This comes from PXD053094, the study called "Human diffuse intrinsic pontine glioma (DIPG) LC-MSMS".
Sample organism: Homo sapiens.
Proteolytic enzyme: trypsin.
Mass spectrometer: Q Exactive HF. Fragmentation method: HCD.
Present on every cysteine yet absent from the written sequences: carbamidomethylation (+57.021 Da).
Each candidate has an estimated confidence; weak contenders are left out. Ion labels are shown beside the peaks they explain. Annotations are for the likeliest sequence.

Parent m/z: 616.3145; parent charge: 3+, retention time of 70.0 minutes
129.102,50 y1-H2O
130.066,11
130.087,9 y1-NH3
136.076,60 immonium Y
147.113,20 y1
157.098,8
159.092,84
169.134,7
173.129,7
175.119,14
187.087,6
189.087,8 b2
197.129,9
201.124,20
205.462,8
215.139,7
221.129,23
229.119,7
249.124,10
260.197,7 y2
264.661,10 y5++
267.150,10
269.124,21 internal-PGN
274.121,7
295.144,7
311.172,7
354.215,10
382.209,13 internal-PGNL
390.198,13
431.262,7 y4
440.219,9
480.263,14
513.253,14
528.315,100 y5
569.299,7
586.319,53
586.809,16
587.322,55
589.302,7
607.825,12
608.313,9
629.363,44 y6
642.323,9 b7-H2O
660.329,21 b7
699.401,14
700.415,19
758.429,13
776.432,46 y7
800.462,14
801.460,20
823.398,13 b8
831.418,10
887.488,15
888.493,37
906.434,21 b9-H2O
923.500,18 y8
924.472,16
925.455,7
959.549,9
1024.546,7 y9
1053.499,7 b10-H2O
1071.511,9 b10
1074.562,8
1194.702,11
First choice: STNKGTAYTFFTPGNLK
Confidence in the match: 0.99
Runners-up: none in contention
Modified residues: none
Explained intensity: 43%
Protein match: Probable ATP-dependent RNA helicase DDX17 (DDX17, Q92841)
Organism: Homo sapiens